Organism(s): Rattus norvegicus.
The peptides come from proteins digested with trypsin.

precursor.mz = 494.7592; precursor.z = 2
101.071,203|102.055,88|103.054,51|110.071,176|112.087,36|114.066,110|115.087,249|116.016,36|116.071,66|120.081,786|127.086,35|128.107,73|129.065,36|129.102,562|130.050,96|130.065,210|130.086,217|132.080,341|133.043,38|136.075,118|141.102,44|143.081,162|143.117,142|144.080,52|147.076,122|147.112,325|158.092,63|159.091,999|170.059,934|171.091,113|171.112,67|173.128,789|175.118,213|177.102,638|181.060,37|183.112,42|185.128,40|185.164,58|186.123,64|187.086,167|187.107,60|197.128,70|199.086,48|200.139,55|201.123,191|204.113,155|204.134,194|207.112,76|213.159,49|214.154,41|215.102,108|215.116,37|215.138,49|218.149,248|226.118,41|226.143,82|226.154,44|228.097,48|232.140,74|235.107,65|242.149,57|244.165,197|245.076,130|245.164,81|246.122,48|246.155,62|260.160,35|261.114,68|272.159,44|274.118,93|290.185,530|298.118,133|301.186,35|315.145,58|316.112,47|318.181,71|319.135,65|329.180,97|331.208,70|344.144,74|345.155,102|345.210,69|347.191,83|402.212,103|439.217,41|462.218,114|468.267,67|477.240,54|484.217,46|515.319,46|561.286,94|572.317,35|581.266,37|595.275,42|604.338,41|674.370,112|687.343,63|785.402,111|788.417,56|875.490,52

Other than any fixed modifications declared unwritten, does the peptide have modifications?
Nope.

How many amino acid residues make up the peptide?
The peptide has 8 residues.

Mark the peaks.
147.112	y1
218.149	y2
347.191	y3
462.218	y4
561.286	y5
674.370	y6
315.145	b2
129.102	y1-18
130.086	y1-17
200.139	y2-18
201.123	y2-17
329.180	y3-18
785.402	y7-17
298.118	b2-17
316.112	int DEA
344.144	int VDE
101.071	immonium Q
102.055	immonium E
159.091	immonium W

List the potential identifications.
WQIVDEAK
Match probability: 99%
Close rivals: none

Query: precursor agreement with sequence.
theoretical_mz=494.7585; error=+1.3 ppm.

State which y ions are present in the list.
y1, y2, y3, y4, y5 and y6.

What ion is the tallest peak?
m/z 159.091, ion immonium W, the immonium ion of tryptophan.